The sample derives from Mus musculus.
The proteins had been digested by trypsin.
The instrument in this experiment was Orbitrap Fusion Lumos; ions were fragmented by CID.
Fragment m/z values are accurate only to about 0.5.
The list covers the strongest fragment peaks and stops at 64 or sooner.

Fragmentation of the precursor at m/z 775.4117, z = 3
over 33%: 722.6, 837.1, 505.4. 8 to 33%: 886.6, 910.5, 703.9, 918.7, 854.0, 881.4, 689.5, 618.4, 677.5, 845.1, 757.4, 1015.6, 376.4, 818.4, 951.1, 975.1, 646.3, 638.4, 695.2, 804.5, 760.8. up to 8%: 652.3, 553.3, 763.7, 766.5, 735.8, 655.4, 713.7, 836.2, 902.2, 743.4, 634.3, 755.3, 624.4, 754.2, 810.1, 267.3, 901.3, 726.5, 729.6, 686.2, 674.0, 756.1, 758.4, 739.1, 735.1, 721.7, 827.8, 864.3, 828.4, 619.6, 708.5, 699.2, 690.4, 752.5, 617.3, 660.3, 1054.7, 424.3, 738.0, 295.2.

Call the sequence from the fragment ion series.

Since the precursor at m/z 775.4117 has charge 3+, its neutral mass is 2323.213 Da.

y-ion ladder, read starting at the C-terminus, from H2O plus a proton (19.018):
y1 376.4: +357.4 = K(+229.16)
y2 505.4: +129.0 = E
y3 618.4: +113.0 = L/I
y4 689.5: +71.1 = A
y5 804.5: +115.0 = D
y6 918.7: +114.2 = N
The gap from the last y ion to the whole peptide (MH+) is 1405.5, which corresponds to a gap (residues unknown)

b series, read from the N-terminus, starting from a proton (1.007):
b2 295.2: +294.2 = a gap (could be F + F, or F + M(+15.99), or M + Y, or M(+15.99) + M(+15.99), in either order)
b3 424.3: +129.1 = E
b4 553.3: +129.0 = E
b5 652.3: +99.0 = V
b6 766.5: +114.2 = N
b7 881.4: +114.9 = D

From b 881.4, y 918.7 and the neutral mass: 525.1 = a gap (residues unknown)

From these steps alone: (294.2 Da)EEVND(525.1 Da)NDALEK(tmt). Read L as L or I.

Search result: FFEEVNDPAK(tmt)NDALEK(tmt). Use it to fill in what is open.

- FF: calculated 294.137, observed 294.2
- PAK(tmt): calculated 525.348, observed 525.1
The whole peptide comes to 2323.210 Da, against 2323.213 measured.

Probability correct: 0.99
Fragment annotation: y1 376.4, y2 505.4, y3 618.4, y4 689.5, y5 804.5, y6 918.7, y7²⁺ 638.4, y8²⁺ 674.0, y9²⁺ 722.6, y11²⁺ 837.1, y12²⁺ 886.6, y13²⁺ 951.1, y14²⁺ 1015.6, y14³⁺ 677.5, b2 295.2, b3 424.3, b4 553.3, b5 652.3, b6 766.5, b7 881.4, b10²⁺ 703.9, b11²⁺ 760.8, b12²⁺ 818.4, b13²⁺ 854.0, b14²⁺ 910.5, b15²⁺ 975.1, b5-H2O 634.3, b13-H2O²⁺ 845.1, a5 624.4, y3 isotope 619.6, y4 isotope 690.4